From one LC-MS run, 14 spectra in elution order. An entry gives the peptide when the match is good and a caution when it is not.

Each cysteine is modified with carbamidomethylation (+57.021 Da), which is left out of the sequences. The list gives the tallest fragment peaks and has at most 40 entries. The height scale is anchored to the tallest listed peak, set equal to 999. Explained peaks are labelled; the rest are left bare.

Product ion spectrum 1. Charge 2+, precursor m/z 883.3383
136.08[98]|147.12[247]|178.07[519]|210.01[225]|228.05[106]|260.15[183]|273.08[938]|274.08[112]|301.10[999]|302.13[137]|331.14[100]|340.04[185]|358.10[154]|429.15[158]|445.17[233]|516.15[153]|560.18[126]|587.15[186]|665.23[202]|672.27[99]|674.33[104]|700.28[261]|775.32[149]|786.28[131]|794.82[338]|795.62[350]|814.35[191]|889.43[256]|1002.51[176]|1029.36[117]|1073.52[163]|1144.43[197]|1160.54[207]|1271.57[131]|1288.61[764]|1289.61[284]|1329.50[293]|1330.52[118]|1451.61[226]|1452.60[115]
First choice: unidentified

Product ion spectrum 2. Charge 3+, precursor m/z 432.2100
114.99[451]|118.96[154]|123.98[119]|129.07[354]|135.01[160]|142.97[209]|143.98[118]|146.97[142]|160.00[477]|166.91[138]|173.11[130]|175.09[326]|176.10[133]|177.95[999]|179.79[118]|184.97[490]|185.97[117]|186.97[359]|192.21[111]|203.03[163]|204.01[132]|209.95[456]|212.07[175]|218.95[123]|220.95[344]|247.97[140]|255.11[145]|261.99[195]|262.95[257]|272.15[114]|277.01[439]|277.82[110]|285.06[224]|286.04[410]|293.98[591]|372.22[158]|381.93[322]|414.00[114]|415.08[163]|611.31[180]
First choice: unknown

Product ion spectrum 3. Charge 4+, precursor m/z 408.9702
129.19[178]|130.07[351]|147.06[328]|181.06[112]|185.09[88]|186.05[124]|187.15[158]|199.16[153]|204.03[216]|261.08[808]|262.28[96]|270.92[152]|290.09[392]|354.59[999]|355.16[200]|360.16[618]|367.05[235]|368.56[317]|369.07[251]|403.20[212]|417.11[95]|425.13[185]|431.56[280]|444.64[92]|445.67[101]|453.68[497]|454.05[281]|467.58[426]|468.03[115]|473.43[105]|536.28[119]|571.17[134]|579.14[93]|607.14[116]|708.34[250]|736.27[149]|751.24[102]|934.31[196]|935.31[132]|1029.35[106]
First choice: no confident match

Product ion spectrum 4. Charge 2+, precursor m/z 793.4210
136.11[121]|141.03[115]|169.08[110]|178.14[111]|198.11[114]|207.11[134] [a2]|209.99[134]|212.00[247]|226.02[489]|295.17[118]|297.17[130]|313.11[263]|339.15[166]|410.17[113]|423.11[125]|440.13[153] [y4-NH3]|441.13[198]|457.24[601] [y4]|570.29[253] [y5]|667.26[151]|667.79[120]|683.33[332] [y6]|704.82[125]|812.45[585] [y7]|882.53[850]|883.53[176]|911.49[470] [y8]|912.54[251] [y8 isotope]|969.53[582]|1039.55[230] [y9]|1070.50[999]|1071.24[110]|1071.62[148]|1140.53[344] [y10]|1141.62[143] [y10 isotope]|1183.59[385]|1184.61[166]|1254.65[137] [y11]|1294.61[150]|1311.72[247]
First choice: YAPNTQVEILPQGR, very strong

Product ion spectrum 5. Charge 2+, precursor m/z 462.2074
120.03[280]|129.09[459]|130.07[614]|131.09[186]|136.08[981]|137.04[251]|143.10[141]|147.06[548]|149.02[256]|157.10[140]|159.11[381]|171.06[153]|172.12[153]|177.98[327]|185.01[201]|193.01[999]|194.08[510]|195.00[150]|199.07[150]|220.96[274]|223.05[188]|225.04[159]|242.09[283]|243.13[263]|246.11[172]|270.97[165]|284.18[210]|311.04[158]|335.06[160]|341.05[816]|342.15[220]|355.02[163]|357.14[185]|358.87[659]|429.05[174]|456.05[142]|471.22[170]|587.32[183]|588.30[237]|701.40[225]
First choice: no reliable match

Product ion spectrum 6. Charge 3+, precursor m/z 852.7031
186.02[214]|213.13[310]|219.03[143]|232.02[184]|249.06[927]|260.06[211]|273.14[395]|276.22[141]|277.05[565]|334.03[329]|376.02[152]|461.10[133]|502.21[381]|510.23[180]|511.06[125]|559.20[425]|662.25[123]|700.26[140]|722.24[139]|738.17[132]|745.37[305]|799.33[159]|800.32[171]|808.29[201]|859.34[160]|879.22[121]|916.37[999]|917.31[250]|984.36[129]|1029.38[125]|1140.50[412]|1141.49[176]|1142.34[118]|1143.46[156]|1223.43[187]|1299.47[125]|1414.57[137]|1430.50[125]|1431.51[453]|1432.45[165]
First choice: not identified

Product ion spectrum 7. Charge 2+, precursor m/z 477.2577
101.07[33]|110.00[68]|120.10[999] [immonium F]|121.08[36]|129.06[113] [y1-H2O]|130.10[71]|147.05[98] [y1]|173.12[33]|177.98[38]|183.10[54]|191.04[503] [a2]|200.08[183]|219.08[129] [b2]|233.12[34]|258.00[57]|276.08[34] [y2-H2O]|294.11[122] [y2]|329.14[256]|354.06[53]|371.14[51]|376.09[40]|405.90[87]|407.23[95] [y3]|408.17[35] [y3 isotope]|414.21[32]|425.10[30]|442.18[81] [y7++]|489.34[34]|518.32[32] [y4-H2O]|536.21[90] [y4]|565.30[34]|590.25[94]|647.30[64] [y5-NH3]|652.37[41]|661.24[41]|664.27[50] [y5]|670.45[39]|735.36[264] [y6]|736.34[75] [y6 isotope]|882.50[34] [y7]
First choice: AFAQELFK, very strong

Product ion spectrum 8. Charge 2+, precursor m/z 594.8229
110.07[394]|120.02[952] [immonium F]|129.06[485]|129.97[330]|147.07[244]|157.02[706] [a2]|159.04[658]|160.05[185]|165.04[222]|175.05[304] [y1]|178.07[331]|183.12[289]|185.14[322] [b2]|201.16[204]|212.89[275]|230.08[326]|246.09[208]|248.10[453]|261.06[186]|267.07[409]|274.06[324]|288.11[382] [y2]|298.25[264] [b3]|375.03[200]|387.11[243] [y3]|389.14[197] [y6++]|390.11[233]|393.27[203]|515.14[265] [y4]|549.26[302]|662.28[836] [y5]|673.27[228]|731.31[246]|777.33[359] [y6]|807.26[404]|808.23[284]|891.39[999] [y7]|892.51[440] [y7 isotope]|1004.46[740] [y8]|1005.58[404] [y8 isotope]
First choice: SPLNDFQVLR, very strong

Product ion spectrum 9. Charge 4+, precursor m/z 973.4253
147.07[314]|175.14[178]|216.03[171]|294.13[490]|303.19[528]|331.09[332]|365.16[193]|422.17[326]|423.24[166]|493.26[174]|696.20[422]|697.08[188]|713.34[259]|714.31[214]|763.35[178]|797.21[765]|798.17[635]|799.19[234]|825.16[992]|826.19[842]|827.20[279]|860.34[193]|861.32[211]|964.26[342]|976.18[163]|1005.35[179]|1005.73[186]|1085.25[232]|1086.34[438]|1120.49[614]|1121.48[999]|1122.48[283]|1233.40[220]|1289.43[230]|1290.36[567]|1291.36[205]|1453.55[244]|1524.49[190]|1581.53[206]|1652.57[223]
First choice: no peptide assigned

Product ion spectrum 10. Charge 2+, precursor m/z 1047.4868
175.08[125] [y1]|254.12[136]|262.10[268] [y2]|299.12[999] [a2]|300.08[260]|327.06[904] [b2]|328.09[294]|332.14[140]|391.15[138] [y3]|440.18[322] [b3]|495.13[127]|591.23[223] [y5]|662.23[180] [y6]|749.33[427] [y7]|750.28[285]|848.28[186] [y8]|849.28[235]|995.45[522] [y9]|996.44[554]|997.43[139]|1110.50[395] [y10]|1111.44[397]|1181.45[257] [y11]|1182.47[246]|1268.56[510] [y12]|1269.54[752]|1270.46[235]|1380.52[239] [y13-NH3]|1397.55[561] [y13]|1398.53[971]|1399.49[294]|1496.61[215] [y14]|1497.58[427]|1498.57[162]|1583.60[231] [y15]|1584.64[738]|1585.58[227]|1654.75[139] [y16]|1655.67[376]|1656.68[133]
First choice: YYLASVESADFVSAAEESR, very strong

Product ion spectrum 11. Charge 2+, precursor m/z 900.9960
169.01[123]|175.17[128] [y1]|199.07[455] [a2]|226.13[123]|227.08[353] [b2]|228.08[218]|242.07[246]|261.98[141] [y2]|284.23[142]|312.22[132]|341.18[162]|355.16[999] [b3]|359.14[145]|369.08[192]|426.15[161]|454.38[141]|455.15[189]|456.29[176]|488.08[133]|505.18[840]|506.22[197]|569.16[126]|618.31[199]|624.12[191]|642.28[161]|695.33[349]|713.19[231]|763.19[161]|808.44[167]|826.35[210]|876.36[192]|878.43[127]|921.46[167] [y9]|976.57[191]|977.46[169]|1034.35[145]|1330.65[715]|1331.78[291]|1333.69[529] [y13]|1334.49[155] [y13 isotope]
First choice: LIQLPSDLPGALYSASR, strong

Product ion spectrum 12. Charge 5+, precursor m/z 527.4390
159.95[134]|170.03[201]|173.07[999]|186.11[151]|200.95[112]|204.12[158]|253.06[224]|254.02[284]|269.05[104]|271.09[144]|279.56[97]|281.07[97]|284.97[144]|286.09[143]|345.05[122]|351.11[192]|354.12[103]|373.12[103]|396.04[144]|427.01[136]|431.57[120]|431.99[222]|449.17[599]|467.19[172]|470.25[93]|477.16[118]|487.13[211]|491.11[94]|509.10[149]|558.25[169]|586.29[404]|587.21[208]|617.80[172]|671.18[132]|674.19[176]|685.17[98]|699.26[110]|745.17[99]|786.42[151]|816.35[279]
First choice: unknown

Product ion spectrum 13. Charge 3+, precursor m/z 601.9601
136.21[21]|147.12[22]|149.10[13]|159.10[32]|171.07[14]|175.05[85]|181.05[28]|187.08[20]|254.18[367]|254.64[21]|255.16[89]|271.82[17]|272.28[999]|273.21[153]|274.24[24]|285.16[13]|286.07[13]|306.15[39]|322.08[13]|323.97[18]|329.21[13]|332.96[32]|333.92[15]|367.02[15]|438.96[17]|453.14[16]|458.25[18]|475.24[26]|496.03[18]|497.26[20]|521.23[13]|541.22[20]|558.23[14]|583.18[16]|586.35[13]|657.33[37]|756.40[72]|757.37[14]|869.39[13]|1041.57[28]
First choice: not identified

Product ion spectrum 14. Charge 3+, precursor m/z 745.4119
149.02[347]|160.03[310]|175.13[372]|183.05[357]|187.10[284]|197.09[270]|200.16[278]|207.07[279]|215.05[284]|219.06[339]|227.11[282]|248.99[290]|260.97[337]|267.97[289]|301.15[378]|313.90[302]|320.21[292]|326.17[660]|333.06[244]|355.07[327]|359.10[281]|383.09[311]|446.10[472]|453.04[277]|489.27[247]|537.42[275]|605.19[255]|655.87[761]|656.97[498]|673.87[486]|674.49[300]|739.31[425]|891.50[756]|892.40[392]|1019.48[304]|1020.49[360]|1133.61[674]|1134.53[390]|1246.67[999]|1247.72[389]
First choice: unassigned

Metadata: The digestion used trypsin. Acquired with HCD fragmentation. Low-resolution MS/MS; allow 0.5 m/z on fragment masses.